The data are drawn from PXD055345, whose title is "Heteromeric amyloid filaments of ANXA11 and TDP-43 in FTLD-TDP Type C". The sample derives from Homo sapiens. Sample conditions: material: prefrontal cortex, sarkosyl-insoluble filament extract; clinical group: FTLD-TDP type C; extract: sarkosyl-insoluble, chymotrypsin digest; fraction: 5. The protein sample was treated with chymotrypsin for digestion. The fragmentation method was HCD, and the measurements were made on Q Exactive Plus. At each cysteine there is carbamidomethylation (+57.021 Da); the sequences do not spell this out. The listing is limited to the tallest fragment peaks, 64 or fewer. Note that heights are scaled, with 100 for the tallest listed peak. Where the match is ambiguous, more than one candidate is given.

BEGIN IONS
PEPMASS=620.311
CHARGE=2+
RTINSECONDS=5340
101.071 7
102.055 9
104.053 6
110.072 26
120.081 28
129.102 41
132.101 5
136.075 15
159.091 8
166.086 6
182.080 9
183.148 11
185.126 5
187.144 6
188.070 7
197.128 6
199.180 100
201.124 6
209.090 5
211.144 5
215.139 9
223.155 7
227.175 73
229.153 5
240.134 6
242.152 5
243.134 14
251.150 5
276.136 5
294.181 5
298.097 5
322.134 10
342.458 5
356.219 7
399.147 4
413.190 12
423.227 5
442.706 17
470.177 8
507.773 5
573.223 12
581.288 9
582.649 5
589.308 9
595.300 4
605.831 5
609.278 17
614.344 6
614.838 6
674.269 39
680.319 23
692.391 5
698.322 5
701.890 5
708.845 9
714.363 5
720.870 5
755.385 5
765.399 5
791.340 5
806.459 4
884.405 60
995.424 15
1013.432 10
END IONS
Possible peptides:
#1 LLEPITCHAW: high, 99%
PTMs: only the fixed ones; Chemical formula: C57H86N14O15S; Monoisotopic mass: 1238.6118 Da; Intensity explained: 59%; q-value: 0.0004; Stretches of unproven order: P4-I5, A9-W10
Assigned peaks: 276.136 y(2) | 413.190 y(3) | 573.223 y(4) | 674.269 y(5) | 884.405 y(7) | 442.706 y(7)^2 | 227.175 b(2) | 356.219 b(3) | 199.180 a(2) | 183.148 int. PI-28 | 187.144 int. IT-28 | 197.128 int. IT-18 | 211.144 int. PI | 215.139 int. IT | 243.134 int. LE | 298.097 int. CH | 470.177 int. TCHA | 609.278 int. PITCH | 680.319 int. PITCHA | 102.055 E immonium | 110.072 H immonium | 159.091 W immonium